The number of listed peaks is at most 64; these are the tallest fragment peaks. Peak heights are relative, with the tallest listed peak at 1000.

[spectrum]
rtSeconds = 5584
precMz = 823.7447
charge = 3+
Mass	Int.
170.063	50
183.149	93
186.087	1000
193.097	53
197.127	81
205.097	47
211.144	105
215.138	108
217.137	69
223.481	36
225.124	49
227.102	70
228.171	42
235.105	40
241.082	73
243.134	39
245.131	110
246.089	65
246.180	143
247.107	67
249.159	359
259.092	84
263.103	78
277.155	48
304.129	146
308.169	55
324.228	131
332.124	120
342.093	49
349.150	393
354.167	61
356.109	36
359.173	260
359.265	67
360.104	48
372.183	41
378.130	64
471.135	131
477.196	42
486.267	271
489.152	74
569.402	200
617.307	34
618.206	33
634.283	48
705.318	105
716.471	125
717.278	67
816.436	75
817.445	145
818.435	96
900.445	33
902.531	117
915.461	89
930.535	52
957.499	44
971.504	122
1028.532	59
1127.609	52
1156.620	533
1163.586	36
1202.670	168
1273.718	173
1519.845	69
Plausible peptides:
1) GQYIEEDDFVAGDKGEFPLIVK (fairly high, 90%)
PTMs: none; Theoretical neutral mass: 2468.2111 Da; Precursor mass error: +0.5 ppm; Share of listed intensity explained: 40%; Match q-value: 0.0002; Species: Priestia megaterium; Order taken from the database: G1-Q2, I4-D8, F9-V10, G12-K14, G15-E16, P18-L19, V21-K22
Interpreted peaks:
- y2 +VK, 246.180
- y3 +I, 359.265
- y5 +PL, 569.402
- y6 +F, 716.471
- y8 +GE, 902.531
- y11 +GDK, 1202.670
- y12 +A, 1273.718
- y14 +FV, 1519.845
- b2 +GQ, 186.087
- b3 +Y, 349.150
- y2-H2O, 228.171
- b3-NH3, 332.124
- int(PLI), 324.228
- int(EDD-H2O), 342.093
- int(EDD), 360.104
- int(DDF), 378.130
- int(DDFV), 477.196

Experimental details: Derived from Priestia megaterium NBRC 15308 = ATCC 14581. Experimental condition: strain: NBRC 15308 (ATCC 14581). Proteins were subjected to digestion with trypsin. Note that the instrument was Q Exactive.